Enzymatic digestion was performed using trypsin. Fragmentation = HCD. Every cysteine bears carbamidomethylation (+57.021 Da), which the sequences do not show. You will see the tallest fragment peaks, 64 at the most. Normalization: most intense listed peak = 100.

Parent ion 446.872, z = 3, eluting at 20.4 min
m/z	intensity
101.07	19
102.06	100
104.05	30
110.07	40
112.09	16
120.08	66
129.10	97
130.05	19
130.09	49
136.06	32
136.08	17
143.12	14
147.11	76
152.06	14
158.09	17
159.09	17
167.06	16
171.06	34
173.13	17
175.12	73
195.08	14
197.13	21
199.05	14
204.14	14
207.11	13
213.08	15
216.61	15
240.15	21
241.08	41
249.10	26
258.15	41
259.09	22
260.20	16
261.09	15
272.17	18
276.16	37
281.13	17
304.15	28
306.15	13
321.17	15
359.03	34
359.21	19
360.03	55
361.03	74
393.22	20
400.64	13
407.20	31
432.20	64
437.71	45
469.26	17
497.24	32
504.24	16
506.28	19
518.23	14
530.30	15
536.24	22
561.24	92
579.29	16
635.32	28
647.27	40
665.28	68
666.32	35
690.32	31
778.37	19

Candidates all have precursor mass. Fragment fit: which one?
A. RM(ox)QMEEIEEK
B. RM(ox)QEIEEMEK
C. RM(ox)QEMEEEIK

B fits best. Looking at matched b and y ions, we get 6 for A, 11 for B and 9 for C.

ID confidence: 0.99
Fragment assignments: 147.11 y1 | 276.16 y2 | 407.20 y3 | 536.24 y4 | 665.28 y5 | 778.37 y6 | 304.15 b2 | 432.20 b3 | 216.61 b3++ | 561.24 b4 | 281.13 b4++ | 129.10 y1-H2O | 130.09 y1-NH3 | 258.15 y2-H2O | 518.23 y4-H2O | 647.27 y5-H2O | 240.15 b2-CH4SO | 497.24 b4-CH4SO | 101.07 immonium Q | 102.06 immonium E | 104.05 immonium M | 112.09 immonium R-NH3